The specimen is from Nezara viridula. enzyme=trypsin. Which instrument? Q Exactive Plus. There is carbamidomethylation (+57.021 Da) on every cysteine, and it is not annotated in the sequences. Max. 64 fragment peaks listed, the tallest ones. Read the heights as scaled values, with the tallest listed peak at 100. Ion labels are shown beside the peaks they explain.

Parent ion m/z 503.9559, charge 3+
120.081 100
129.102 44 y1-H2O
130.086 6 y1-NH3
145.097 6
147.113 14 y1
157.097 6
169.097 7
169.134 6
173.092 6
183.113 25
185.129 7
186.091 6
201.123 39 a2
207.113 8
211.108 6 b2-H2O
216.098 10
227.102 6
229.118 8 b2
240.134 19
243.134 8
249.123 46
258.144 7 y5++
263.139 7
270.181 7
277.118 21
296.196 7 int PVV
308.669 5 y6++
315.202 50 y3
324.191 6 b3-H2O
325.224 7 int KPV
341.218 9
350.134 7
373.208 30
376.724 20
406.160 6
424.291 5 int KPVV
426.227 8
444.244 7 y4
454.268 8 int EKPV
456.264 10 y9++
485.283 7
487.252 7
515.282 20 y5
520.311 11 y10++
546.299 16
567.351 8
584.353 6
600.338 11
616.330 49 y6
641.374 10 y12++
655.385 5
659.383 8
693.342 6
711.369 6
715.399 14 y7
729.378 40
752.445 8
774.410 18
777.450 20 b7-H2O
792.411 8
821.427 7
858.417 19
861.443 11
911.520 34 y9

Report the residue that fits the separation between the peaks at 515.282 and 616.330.
The peaks are 101.048 apart, matching threonine (T) with residue mass 101.048.

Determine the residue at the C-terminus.
Residue: lysine (K).

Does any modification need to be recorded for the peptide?
None to report.

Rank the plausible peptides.
EVIEKPVVTAEPAK (99%)

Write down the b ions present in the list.
b2.